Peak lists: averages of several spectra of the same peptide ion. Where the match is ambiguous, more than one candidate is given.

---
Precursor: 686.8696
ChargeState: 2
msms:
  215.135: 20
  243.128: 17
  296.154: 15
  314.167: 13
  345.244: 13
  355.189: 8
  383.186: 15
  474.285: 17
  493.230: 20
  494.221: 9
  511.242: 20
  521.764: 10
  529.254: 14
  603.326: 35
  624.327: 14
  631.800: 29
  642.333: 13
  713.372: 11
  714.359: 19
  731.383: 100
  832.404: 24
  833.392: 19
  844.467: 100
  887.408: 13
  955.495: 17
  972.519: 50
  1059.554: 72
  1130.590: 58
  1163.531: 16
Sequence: ELASQIQEEVVK - almost certain, 99%
Modified residues: none | Formula: C59H101N15O22 | Theoretical neutral mass: 1371.7246 Da | Explained intensity: 82%
Peaks accounted for: 731.383 y6, 844.467 y7, 1059.554 y9, 1130.590 y10, 972.519 y8, 603.326 y5, 215.135 a2, 511.242 b5-H2O, 714.359 y6-NH3, 474.285 y4, 243.128 b2, 955.495 y8-NH3, 296.154 b3-H2O, 383.186 b4-H2O, 529.254 b5, 624.327 b6-H2O, 314.167 b3, 345.244 y3, 642.333 b6, 713.372 y6-H2O, 521.764 y9-NH3 2+

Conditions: Sample species: Zea mays. The experiment used CID for fragmentation.